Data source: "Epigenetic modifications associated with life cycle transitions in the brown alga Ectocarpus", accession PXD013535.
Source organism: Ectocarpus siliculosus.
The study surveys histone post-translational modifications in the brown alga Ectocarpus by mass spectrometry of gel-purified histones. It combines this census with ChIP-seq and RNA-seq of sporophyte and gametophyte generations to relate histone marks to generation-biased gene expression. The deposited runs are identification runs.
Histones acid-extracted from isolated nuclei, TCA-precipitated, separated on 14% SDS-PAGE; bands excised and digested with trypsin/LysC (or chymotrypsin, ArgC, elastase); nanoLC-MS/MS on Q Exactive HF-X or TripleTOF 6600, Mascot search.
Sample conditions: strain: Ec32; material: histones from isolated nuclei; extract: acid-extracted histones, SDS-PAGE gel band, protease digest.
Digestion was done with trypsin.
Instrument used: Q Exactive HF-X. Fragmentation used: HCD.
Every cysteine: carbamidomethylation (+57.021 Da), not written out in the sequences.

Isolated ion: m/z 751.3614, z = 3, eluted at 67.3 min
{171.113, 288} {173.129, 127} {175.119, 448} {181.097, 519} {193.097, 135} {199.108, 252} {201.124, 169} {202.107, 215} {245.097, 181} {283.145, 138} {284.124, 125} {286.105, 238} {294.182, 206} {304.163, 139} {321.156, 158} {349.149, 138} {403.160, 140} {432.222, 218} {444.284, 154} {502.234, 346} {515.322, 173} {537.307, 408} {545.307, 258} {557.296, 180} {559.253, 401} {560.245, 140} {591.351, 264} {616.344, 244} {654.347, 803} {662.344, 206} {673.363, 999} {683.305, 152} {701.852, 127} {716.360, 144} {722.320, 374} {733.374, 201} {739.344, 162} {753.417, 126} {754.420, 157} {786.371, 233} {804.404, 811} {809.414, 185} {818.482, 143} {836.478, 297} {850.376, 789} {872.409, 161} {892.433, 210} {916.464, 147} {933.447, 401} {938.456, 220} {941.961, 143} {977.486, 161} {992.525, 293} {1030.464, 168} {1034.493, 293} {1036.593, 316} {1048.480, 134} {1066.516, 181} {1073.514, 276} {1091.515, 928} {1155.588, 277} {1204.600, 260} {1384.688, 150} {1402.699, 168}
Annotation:
| m/z | ion |
|---|---|
| 673.363 | y6 |
| 1091.515 | y10 |
| 804.404 | y7 |
| 850.376 | b8 |
| 181.097 | b2-64 |
| 175.119 | y1 |
| 559.253 | b6 |
| 933.447 | y8 |
| 722.320 | b7 |
| 502.234 | b5 |
| 1034.493 | y9 |
| 171.113 | internal-AV |
| 1073.514 | y10-18 |
| 1204.600 | y11 |
| 545.307 | y4 |
| 199.108 | internal-PT |
| 616.344 | y5 |
| 432.222 | y3 |
| 245.097 | b2 |
| 1030.464 | b10-18 |
| 1402.699 | y13 |
| 1384.688 | y13-18 |
| 916.464 | y17-18^2+ |
| 403.160 | b4 |
| 304.163 | y2 |
| 349.149 | internal-GYQ |
| 1048.480 | b10 |
| 701.852 | y13^2+ |
Ranked matches: {"M(ox)PSAVGYQPTLGTEMGALQER": "confident"}
Formula: C95H154N26O33S2
Precursor mass error: +0.5 ppm
Bonds covered: 17 of 20
Taxon: Ectocarpus siliculosus
Order not fixed by the main ion series: M1-P2, S3-A4, P9-T10